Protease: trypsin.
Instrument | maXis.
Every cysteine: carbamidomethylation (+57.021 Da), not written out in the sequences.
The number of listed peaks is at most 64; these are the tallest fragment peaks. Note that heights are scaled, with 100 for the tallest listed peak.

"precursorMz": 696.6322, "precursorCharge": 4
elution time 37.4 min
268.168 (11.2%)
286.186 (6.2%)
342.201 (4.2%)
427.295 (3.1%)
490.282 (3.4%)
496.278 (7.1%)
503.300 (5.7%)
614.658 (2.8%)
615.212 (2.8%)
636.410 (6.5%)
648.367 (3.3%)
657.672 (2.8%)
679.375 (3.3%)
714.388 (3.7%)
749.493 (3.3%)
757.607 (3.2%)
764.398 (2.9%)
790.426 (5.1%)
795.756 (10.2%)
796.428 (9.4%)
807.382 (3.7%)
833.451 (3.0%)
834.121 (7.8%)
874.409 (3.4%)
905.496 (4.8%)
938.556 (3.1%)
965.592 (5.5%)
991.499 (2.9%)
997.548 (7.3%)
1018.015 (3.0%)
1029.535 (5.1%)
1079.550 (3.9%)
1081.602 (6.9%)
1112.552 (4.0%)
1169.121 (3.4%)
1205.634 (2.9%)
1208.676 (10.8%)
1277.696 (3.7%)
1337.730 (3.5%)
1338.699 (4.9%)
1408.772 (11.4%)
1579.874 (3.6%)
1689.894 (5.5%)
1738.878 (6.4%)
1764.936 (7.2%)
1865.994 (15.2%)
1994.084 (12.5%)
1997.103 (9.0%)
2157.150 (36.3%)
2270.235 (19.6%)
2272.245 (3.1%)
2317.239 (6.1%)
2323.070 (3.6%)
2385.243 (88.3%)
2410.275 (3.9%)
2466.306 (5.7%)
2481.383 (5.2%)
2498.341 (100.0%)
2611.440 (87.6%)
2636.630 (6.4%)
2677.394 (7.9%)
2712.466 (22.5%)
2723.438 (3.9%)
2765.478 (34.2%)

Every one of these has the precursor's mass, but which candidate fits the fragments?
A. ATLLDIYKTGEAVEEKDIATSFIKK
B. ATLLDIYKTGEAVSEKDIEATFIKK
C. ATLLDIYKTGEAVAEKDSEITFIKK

Candidate C: ATLLDIYKTGEAVAEKDSEITFIKK. Looking at matched b and y ions, we get 15 for A, 17 for B and 20 for C.

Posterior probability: 99%
Explained peaks:
* 2498.34 = y22
* 2385.24 = y21
* 2611.44 = y23
* 2157.15 = y19
* 2712.47 = y24
* 2270.24 = y20
* 1865.99 = y17
* 1994.08 = y18
* 1408.77 = y12
* 268.17 = b3-H2O
* 1208.68 = y10
* 795.76 = y21+++
* 997.55 = y18++
* 1764.94 = y16
* 496.28 = b5-H2O
* 636.41 = y5
* 1689.89 = y15-H2O
* 790.43 = b7
* 342.20 = LLD internal
* 1337.73 = y11
* 749.49 = y6
* 679.38 = b13-H2O++
* 833.45 = y22+++
* 1018.02 = b19++
* 1205.63 = b11